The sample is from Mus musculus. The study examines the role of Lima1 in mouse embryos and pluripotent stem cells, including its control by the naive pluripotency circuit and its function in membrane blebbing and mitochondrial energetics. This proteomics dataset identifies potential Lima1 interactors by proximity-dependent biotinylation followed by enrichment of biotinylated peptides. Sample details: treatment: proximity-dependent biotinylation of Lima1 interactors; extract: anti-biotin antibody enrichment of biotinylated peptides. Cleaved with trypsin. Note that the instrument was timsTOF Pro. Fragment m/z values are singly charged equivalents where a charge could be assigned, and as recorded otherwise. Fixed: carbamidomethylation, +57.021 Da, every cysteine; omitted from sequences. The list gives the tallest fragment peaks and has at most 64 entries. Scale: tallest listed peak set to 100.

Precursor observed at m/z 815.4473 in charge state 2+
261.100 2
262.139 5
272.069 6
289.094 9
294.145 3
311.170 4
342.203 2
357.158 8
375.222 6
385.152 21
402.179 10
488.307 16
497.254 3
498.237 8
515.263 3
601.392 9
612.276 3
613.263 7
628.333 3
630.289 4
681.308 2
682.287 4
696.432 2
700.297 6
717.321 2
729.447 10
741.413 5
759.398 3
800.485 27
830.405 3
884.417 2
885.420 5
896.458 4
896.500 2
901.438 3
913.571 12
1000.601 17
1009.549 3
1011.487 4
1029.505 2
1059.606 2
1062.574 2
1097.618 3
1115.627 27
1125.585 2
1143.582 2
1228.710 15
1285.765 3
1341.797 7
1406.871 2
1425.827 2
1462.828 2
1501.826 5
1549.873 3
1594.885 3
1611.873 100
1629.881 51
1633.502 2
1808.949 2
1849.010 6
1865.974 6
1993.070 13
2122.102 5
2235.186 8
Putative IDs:
#1 QCILDSLAQLLLDK, 99%
Modified residues: only the fixed ones
Monoisotopic mass: 1628.8807 Da
Precursor error: -0.4 ppm
Intensity explained: 59%
Backbone bonds with an ion: 12 of 13
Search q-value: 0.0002
Source protein: Midasin (Mdn1, A2ANY6)
Protein positions: 42-55
Organism: Mus musculus
Measured neutral mass: 1628.880 Da
Fragment assignments: 261.100 a2 | 262.139 y2 | 272.069 b2-NH3 | 289.094 b2 | 342.203 ILD internal | 375.222 y3 | 385.152 b3-NH3 | 402.179 b3 | 488.307 y4 | 497.254 b4-H2O | 498.237 b4-NH3 | 515.263 b4 | 601.392 y5 | 612.276 b5-H2O | 613.263 b5-NH3 | 630.289 b5 | 700.297 b6-NH3 | 717.321 b6 | 729.447 y6 | 800.485 y7 | 830.405 b7 | 884.417 b8-NH3 | 901.438 b8 | 913.571 y8 | 1000.601 y9 | 1011.487 b9-H2O | 1029.505 b9 | 1097.618 y10-H2O | 1115.627 y10 | 1228.710 y11 | 1341.797 y12 | 1501.826 y13 | 1629.881 prec